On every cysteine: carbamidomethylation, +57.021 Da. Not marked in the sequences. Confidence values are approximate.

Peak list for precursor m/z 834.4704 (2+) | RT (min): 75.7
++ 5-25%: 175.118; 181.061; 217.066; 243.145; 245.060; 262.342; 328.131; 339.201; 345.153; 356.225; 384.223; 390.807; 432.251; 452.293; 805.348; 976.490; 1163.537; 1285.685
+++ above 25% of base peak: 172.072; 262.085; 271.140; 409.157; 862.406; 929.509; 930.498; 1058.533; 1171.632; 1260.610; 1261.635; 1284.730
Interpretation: GNVILLEPTVAEAVSR
Match probability: 99%
PTMs: none
Chemical formula: C73H126N20O24
Precursor mass error: +0.5 ppm
Explained intensity: 45%
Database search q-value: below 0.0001
Protein match: Arginine--tRNA ligase (argS, Q04I94)
Location: 377-392
Protein's organism: Streptococcus pneumoniae
Precursor neutral mass: 1666.926 Da
Residues whose order the peaks leave open: G1-N2, P8-E12, A13-S15
Explained peaks: y1 (175.118), y4 (432.251), y9 (929.509), y10 (1058.533), y11 (1171.632), y12 (1284.730), b2 (172.072), b3 (271.140), b4 (384.223), a3 (243.145)

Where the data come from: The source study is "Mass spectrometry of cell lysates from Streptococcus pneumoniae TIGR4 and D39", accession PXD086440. Species listed for the study: Streptococcus pneumoniae TIGR4 and Streptococcus pneumoniae D39. Proteins were digested with trypsin. Analysis was carried out on Q Exactive HF.